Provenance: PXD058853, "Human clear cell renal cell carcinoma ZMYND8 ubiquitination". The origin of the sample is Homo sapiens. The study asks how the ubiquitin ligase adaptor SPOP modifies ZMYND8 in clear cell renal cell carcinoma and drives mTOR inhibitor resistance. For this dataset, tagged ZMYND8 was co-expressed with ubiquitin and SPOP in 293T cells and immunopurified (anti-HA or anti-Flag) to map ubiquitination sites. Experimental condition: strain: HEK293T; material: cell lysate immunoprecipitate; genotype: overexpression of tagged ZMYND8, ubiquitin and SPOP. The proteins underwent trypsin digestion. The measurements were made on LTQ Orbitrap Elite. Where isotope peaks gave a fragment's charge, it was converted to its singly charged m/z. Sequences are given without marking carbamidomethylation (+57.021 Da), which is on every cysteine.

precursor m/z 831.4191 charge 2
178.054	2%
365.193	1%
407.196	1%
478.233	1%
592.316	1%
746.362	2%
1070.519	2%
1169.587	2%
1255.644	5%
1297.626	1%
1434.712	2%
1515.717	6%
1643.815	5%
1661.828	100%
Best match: GLGHQVATDALVAMEK + a sodium ion in place of a proton (+21.982 Da) (site open), probable
Protein: RNA-splicing ligase RtcB homolog (RTCB, Q9Y3I0); Location: 264-279; Taxon: Homo sapiens
Annotated peaks:
178.054	2% "?"
365.193	1% "b4"
407.196	1% "y3"
478.233	1% "y4"
592.316	1% "b6"
746.362	2% "y14 2+"
1070.519	2% "y10"
1169.587	2% "y11"
1255.644	5% "b13"
1297.626	1% "y12"
1434.712	2% "y13"
1515.717	6% "b15"
1643.815	5% "?"
1661.828	100% "p"